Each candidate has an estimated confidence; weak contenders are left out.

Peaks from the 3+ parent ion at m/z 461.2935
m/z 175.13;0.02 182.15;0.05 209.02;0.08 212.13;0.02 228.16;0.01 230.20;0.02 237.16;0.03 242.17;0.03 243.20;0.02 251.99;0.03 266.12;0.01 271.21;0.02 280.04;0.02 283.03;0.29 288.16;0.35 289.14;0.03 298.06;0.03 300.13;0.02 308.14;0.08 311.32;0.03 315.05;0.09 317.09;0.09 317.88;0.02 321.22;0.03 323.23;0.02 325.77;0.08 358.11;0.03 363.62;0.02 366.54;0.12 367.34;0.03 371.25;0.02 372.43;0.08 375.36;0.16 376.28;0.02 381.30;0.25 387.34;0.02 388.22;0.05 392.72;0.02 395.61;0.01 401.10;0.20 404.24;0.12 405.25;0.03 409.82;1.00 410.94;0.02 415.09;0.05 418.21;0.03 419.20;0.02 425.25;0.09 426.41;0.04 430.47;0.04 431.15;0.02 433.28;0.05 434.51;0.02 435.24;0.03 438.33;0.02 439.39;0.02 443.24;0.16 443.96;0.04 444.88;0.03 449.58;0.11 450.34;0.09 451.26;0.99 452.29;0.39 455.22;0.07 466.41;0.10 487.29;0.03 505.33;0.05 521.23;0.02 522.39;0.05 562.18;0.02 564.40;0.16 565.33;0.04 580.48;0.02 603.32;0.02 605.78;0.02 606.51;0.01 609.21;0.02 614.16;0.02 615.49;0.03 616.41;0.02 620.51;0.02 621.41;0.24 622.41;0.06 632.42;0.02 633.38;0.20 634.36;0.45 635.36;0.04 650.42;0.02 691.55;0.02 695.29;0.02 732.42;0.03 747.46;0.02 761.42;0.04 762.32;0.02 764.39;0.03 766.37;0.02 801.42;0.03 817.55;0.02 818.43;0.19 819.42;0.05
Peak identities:
- 451.26: y1 +K[TMTpro]
- 564.40: y2 +L
- 621.41: y3 +G
- 375.36: y4 2+ +Q
- 404.24: b1 +[TMTpro]-V
- 505.33: b2 +T
- 633.38: b3 +Q
- 761.42: b4 +Q
- 381.30: b4 2+
- 818.43: b5 +G
- 409.82: b5 2+
- 466.41: b6 2+ +L
- 433.28: y1-H2O
- 487.29: b2-H2O
- 405.25: b1 isotope
- 452.29: y1 isotope
- 565.33: y2 isotope
- 622.41: y3 isotope
- 762.32: b4 isotope
- 819.42: b5 isotope
Top candidate: [TMTpro]-VTQQGLK[TMTpro]
ID confidence: confident
Alternatives: nothing close
Molecular formula: C49[13C]14H110N12[15N]4O17
Precursor mass error: +0.1 ppm
Explained intensity: 51%
Backbone bonds with an ion: 6 of 6
Organism: Homo sapiens
Observed mass: 1380.859 Da

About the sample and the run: Sample species: Homo sapiens. The sample: strain: HEK293; material: streptavidin pulldown of cell lysate; extract: biotinylated proteins (BASU proximity labelling, streptavidin enrichment); mixed conditions: ZIKV sfRNA-BoxB or control RNA motif, Zika virus or mock infection. The protease here was trypsin. Mass spectrometer Q Exactive HF, fragmentation CID. Fragment tolerance: 0.5 m/z.